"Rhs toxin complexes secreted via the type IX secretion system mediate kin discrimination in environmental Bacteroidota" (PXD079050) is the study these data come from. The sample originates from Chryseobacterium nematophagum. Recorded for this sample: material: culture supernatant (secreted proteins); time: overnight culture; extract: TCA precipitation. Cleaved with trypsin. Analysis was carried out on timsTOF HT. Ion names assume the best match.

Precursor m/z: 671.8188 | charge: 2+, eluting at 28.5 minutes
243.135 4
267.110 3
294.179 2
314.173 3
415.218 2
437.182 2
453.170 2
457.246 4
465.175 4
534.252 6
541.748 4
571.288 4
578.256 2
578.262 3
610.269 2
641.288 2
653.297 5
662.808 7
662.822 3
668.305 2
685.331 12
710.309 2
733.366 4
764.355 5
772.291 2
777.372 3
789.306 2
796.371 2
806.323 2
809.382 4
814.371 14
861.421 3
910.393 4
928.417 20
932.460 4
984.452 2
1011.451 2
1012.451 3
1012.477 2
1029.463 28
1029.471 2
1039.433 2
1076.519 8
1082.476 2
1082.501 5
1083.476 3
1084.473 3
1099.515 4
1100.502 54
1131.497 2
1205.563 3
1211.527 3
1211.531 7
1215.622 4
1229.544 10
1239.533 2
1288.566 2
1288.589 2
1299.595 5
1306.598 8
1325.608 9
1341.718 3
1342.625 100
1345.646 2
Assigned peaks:
y2 +FK: 294.179
y3 +Y: 457.246
y4 +N: 571.288
y5 +N: 685.331
y6 +E: 814.371
y7 +N: 928.417
y8 +T: 1029.463
y9 +A: 1100.502
y10 +E: 1229.544
b2 +LE: 243.135
b3 +A: 314.173
b4 +T: 415.218
y5-NH3: 668.305
y6-H2O: 796.371
y8-H2O: 1011.451
y9-H2O: 1082.501
y9-NH3: 1083.476
y9-H2O++: 541.748
y10-H2O: 1211.531
precursor-H2O++: 662.808
precursor: 1342.625
y8-H2O isotope: 1012.451
y9-NH3 isotope: 1084.473
Peptide: LEATNENNYFK
Confidence in the match: 0.99
Theoretical neutral mass: 1341.6201 Da; Explained intensity: 69%; Cleavages seen: 9 of 10; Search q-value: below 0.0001; Protein match: Aromatic hydrocarbon degradation protein (D1632_07930, A0A3M7LC37); Residues: 78-88; Taxon: Chryseobacterium nematophagum; Observed mass: 1341.623 Da